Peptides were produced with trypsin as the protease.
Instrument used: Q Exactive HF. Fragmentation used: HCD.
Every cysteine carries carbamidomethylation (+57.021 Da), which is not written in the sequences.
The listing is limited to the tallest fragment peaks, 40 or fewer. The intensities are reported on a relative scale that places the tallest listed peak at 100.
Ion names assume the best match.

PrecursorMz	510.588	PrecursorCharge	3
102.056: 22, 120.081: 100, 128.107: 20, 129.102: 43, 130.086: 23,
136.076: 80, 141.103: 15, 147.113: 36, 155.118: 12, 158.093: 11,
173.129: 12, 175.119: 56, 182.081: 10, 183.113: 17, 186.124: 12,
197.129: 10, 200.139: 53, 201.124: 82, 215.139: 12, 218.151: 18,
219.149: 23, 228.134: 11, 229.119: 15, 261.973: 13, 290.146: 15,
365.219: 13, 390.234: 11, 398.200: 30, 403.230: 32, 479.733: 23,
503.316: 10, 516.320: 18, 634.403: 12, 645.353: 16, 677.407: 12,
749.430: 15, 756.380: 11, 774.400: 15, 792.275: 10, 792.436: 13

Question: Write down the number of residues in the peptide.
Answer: Length: 12 residues.

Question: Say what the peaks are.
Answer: 175.12 [y1 +R], 290.15 [y2 +D], 403.23 [y3 +L], 516.32 [y4 +L], 645.35 [y5 +E], 774.40 [y6 +E], 200.14 [b2 +KA], 158.09 [y1-NH3], 183.11 [b2-NH3], 102.06 [imm(E)], 136.08 [imm(Y)]

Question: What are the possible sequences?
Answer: KAEYTYEELLDR
Estimated confidence: 99%
Next best: none

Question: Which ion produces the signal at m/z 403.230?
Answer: The peak at m/z 403.230 is assigned to y3, which represents the last 3 residues (LDR), charge 1+.